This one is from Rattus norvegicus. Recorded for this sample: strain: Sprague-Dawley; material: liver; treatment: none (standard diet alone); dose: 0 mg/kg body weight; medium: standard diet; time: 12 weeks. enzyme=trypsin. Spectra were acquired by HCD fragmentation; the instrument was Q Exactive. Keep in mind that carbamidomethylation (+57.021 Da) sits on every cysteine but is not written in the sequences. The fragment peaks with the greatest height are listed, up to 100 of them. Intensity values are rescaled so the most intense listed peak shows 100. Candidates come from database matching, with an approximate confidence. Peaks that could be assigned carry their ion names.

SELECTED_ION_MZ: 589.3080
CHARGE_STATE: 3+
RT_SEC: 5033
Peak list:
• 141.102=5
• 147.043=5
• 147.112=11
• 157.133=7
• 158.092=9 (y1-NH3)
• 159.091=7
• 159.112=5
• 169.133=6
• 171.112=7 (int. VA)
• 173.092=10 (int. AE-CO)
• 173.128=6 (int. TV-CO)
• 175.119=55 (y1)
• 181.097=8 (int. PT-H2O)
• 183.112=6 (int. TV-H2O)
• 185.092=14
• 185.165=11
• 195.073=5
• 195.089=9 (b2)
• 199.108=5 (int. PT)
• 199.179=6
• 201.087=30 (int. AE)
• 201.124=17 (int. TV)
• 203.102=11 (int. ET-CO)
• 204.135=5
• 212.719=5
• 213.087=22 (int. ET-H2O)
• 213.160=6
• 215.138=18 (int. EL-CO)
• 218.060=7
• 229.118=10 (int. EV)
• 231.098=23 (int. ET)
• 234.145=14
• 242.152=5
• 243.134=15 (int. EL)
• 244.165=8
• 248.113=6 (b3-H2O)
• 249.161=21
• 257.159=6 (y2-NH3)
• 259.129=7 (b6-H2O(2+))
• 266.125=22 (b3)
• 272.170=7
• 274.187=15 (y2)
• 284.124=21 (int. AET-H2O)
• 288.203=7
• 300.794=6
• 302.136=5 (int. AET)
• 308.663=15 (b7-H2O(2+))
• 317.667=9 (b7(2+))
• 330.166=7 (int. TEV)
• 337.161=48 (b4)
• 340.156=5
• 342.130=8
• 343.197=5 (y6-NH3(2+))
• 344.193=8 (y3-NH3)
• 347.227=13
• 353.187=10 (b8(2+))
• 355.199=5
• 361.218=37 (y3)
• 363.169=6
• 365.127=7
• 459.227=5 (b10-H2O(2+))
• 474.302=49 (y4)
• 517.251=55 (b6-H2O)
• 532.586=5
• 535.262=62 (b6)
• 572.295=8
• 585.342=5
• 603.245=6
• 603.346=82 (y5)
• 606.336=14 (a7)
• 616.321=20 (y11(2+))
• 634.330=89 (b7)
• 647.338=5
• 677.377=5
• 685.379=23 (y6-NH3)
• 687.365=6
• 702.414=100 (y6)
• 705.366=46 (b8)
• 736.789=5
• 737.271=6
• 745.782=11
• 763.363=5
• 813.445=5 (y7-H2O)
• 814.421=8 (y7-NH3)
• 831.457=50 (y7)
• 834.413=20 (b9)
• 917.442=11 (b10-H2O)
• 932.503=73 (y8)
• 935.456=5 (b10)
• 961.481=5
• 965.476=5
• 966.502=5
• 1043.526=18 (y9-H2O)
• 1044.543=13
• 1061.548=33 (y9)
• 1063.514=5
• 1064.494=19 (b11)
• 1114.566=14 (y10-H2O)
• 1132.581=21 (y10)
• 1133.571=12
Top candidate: HGAAPTVAETEVELSVR (99%)
Precursor error: +0.9 ppm; Explained intensity: 80%; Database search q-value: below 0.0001; Species: Rattus norvegicus; Residues whose order the peaks leave open: H1-G2, P5-T6